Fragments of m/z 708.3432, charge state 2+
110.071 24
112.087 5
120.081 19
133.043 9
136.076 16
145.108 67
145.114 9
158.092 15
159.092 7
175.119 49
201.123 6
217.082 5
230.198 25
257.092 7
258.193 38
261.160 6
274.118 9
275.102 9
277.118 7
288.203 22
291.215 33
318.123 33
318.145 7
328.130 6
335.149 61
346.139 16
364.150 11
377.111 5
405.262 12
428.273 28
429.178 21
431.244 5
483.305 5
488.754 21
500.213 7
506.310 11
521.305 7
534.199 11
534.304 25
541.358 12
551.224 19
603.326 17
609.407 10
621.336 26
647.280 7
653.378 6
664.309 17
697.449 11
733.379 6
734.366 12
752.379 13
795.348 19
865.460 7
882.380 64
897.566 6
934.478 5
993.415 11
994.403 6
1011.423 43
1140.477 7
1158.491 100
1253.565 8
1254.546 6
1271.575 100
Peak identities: 1158.491 is y9, 145.108 is intact tag, 882.380 is y7, 335.149 is y2, 175.119 is y1, 1011.423 is y8, 258.193 is b1, 318.123 is y2-NH3, 621.336 is b4, 534.304 is b3, 230.198 is a1, 551.224 is y4, 795.348 is y6, 120.081 is immonium F, 603.326 is b4-H2O, 664.309 is y5, 346.139 is int. FES-H2O, 158.092 is y1-NH3, 752.379 is b5, 734.366 is b5-H2O, 405.262 is b2, 534.199 is y4-NH3, 364.150 is int. FES, 993.415 is y8-H2O, 506.310 is a3, 133.043 is immonium C(cam), 865.460 is b6, 1140.477 is y9-H2O, 277.118 is int. FE, 647.280 is y5-NH3, 201.123 is int. LS, 994.403 is y8-NH3, 377.111 is int. SEC(+57.02), 934.478 is b7-H2O, 217.082 is int. ES, 112.087 is immonium R-NH3
ID: (+144.10)-LFESMLSEC(+57.02)R
Confidence: 99%
PTMs: an iTRAQ 4-plex tag on the N-terminus and carbamidomethylation on C9
Elemental formula: C57[13C]3H98N15[15N]O19S2
Calculated monoisotopic mass: 1414.6707 Da
Share of listed intensity explained: 66%
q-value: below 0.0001
Protein: Signal recognition particle subunit SRP68 (Srp68, Q8BMA6)
Protein's organism: Mus musculus

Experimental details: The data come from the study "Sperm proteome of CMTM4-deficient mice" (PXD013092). organism=Mus musculus. Experimental condition: material: sperm; itraq mix: Cmtm4 knockout and wild type. The proteins were cleaved with trypsin. Instrument | Q Exactive.